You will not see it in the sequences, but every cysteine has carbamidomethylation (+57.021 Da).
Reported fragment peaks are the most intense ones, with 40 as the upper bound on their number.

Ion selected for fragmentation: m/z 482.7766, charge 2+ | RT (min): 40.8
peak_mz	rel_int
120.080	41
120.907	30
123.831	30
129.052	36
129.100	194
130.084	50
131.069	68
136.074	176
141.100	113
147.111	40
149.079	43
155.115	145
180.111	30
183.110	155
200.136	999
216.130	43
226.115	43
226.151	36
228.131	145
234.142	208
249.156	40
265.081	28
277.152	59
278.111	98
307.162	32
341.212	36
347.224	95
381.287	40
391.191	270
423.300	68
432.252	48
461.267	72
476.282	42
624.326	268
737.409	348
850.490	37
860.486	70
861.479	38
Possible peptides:
1) NILYNISK | near certain
Monoisotopic mass: 963.5389 Da
Error: -0.3 ppm
Neutral mass: 963.539 Da
Residues whose order the peaks leave open: none
Fragment annotation:
129.10 y(1)-H2O
130.08 y(1)-NH3
136.07 imm Y
147.11 y(1)
200.14 a(2)
216.13 y(2)-H2O
228.13 b(2)
234.14 y(2)
249.16 internal LY-CO
277.15 internal LY
278.11 internal YN
341.21 b(3)
347.22 y(3)
391.19 internal LYN
461.27 y(4)
624.33 y(5)
737.41 y(6)
850.49 y(7)

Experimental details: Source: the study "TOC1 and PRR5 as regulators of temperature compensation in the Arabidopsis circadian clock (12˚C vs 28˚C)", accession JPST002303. The sample was sourced from Arabidopsis thaliana. The peptides come from proteins digested with trypsin. The fragmentation method was HCD, and the measurements were made on Orbitrap Exploris 480.